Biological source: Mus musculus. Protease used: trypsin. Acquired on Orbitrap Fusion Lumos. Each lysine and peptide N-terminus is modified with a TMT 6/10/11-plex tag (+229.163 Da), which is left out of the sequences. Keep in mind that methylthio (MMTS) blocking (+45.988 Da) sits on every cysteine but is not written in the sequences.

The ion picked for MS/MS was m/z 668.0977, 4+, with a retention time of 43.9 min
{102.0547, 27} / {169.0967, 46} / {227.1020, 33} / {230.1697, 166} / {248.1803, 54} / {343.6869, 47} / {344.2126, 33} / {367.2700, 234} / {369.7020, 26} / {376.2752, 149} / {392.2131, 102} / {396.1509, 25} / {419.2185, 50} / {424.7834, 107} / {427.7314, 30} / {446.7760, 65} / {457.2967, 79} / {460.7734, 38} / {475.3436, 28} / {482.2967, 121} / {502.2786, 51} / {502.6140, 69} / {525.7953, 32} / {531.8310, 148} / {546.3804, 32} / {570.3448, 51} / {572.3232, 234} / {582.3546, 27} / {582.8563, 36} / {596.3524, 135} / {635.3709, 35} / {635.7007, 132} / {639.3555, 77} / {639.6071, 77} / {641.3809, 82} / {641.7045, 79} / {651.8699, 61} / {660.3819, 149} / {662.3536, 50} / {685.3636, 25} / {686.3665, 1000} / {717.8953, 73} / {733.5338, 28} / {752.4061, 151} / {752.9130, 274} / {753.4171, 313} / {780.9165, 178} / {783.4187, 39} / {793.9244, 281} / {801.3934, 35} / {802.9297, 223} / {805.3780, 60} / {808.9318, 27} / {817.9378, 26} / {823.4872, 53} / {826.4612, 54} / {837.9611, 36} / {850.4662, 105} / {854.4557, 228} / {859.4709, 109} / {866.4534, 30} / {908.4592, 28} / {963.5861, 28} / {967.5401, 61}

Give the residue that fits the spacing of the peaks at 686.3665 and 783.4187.
The gap amounts to 97.0522; the matching residue is proline (P) at residue mass 97.0528.

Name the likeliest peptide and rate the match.
1. GGIDNPAITS(ph)DQEVDDKK	highly likely

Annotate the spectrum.
y1 at 376.2752 | y2 at 733.5338 | y2 2+ at 367.2700 | y3 2+ at 424.7834 | y4 at 963.5861 | y4 2+ at 482.2967 | y5 2+ at 531.8310 | y6 2+ at 596.3524 | y7 2+ at 660.3819 | y8 2+ at 717.8953 | y9 2+ at 801.3934 | y11 2+ at 908.4592 | b2 at 344.2126 | b3 at 457.2967 | b4 at 572.3232 | b5 at 686.3665 | b6 at 783.4187 | b7 at 854.4557 | b8 at 967.5401 | y7-NH3 2+ at 651.8699 | y9-H3PO4 2+ at 752.4061 | y10-H3PO4 2+ at 802.9297 | y11-H3PO4 2+ at 859.4709 | a7 at 826.4612 | int(PA) at 169.0967 | Imm-E at 102.0547 | intact tag at 230.1697 | y9-H3PO4 2+ 13C at 752.9130 | y9-H3PO4 2+ 13C2 at 753.4171

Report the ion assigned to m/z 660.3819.
For m/z 660.3819, the assignment is y7 2+: the last 7 residues (QEVDDKK), charge 2+.

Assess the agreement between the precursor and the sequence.
The calculated value is m/z 668.0964, and the resulting error is +1.9 ppm.